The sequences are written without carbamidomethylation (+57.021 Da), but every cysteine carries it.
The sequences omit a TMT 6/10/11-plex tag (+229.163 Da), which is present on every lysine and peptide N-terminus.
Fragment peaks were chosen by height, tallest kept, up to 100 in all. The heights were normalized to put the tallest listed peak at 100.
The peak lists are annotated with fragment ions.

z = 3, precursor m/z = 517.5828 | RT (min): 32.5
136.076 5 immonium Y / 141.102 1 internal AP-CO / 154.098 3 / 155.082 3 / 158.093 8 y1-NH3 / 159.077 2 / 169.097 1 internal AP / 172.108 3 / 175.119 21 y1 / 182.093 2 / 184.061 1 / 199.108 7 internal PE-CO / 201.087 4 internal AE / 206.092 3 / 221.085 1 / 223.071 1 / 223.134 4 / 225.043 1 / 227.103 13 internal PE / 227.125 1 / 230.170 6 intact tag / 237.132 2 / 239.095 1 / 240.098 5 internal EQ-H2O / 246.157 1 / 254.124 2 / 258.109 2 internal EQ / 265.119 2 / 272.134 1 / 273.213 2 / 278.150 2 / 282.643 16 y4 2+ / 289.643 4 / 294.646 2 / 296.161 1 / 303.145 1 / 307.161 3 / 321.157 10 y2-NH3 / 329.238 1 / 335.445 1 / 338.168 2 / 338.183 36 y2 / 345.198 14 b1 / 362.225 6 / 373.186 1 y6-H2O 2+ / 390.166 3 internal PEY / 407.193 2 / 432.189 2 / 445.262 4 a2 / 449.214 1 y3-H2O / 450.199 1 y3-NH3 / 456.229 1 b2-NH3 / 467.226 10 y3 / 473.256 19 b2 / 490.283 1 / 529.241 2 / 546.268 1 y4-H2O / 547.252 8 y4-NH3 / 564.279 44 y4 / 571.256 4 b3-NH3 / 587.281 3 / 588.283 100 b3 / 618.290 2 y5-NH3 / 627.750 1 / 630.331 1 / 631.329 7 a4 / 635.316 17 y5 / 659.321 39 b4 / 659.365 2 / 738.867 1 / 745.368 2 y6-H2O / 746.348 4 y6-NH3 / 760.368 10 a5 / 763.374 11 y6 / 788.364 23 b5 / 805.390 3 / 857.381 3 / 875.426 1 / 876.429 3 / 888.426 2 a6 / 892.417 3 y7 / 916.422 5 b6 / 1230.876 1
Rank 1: DQDAEQAPEYR, 0.99
Molecular formula: C62[13C]4H100N17[15N]O25 | Theoretical neutral mass: 1549.7212 Da | Precursor error: +3.5 ppm | Matched intensity: 85% | Backbone bonds with an ion: 10 of 10 | Source protein: Myelin-oligodendrocyte glycoprotein (Mog, Q61885) | Location: 84-94 | Species: Mus musculus | Observed mass: 1549.727 Da

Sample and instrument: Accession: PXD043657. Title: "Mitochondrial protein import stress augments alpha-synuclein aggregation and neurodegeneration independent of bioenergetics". The sample was obtained from Mus musculus. The sample: material: spinal cord, Triton X-100 insoluble fraction; extract: 0.5% Triton X-100 insoluble fraction. Digestion: trypsin. MS used: Orbitrap Fusion Lumos.